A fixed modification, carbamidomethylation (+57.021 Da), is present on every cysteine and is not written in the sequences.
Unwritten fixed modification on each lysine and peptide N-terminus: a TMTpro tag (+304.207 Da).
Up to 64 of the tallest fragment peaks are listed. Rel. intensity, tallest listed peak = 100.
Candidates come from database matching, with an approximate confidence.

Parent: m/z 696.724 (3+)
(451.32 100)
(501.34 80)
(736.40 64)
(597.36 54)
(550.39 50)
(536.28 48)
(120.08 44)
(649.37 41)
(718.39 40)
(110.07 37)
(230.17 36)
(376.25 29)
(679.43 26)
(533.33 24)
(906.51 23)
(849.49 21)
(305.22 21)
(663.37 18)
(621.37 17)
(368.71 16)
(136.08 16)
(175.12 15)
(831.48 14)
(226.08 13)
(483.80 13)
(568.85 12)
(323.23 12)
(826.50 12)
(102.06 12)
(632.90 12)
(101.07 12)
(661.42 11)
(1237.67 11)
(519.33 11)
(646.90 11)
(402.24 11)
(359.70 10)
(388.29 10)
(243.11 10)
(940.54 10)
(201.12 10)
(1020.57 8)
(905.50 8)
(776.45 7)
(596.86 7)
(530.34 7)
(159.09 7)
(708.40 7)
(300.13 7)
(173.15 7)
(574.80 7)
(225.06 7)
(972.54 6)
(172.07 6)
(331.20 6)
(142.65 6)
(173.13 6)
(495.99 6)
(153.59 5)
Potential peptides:
#1 ACISIGNQNFEVK (high, 99%)
Elemental formula: C79[13C]14H152N20[15N]4O27S | Matched intensity: 55% | Cleavages seen: 11 of 12 | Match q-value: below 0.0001 | Residues whose order the peaks leave open: N7-Q8
Assigned peaks: immonium Q = 101.07 | immonium E = 102.06 | immonium F = 120.08 | int(GN) = 172.07 | int(IS-28) = 173.13 | int(IS) = 201.12 | int(NQ) = 243.11 | int(GNQ) = 300.13 | cleaved tag = 305.22 | b1 = 376.25 | y1 = 451.32 | b2 = 536.28 | y2 = 550.39 | a3 = 621.37 | b3 = 649.37 | y3-18 = 661.42 | y3 = 679.43 | b4-18 = 718.39 | b4 = 736.40 | y4 = 826.50 | b5-18 = 831.48 | b5 = 849.49 | b6 = 906.51 | y5 = 940.54

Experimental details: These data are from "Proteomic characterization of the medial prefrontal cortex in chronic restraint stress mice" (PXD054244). The biological source of the sample is Mus musculus. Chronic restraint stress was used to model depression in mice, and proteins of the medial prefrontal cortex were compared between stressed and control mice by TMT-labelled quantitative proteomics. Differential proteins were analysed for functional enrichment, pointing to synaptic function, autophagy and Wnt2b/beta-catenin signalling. Recorded for this sample: material: medial prefrontal cortex. Peptides were generated by digestion with trypsin. The mass spectrometer was Orbitrap Fusion Lumos.